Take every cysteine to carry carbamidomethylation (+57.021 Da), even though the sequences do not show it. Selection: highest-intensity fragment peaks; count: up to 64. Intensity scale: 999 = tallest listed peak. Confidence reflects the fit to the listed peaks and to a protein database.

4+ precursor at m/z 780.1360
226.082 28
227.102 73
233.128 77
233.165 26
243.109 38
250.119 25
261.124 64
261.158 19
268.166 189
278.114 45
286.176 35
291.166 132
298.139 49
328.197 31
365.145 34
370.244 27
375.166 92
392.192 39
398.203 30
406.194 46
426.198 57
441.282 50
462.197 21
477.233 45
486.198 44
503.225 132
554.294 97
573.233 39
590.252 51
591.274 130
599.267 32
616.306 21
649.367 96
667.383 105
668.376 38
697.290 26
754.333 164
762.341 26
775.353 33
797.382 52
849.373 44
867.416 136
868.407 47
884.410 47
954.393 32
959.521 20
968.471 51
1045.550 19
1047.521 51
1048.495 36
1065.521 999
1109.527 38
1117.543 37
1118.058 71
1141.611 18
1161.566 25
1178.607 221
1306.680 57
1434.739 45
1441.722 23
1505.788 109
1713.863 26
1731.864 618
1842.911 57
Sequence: ATIFSNYSPYNQPEAGAKLPTLYNADGSK
Confidence: 0.99
Modified residues: none
Calculated monoisotopic mass: 3116.5091 Da
Mass error: +1.9 ppm
Share of listed intensity explained: 82%
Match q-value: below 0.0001
Protein: Amine oxidase domain-containing protein (SMACR_02507, A0A8S8ZV60)
Location: 326-354
Precursor neutral mass: 3116.515 Da
Peak annotations:
* 291.17 = y3+
* 406.19 = y4+
* 477.23 = y5+
* 591.27 = y6+
* 754.33 = y7+
* 867.42 = y8+
* 968.47 = y9+
* 1065.52 = y10+
* 1178.61 = y11+
* 1306.68 = y12+
* 1434.74 = y14+
* 1505.79 = y15+
* 1731.86 = y17+
* 1117.54 = y21++
* 286.18 = b3+
* 797.38 = b7+
* 884.41 = b8+
* 1047.52 = y10-H2O+
* 1048.50 = y10-NH3+
* 1161.57 = y11-NH3+
* 1713.86 = y17-H2O+
* 1842.91 = y18-NH3+
* 268.17 = b3-H2O+
* 616.31 = b6-H2O+
* 227.10 = internal PE
* 233.13 = internal PY-CO
* 233.17 = internal IF-CO
* 243.11 = internal NQ
* 250.12 = internal NY-CO
* 261.12 = internal PY
* 261.16 = internal IF
* 278.11 = internal NY
* 298.14 = internal PEA
* 328.20 = internal AGAK
* 365.15 = internal SNY
* 370.24 = internal GAKL
* 375.17 = internal PYN
* 426.20 = internal QPEA
* 462.20 = internal NYSP
* 503.23 = internal PYNQ
* 554.29 = internal PEAGAK

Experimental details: The material is from Sordaria macrospora. Sample details: strain: R19027 (wild type); genotype: wild type; genome: PRJNA391581; material: mycelium; time: 7 days; medium: BMM liquid medium; method: trypsin digestion, pH 8. The enzyme used for digestion was trypsin.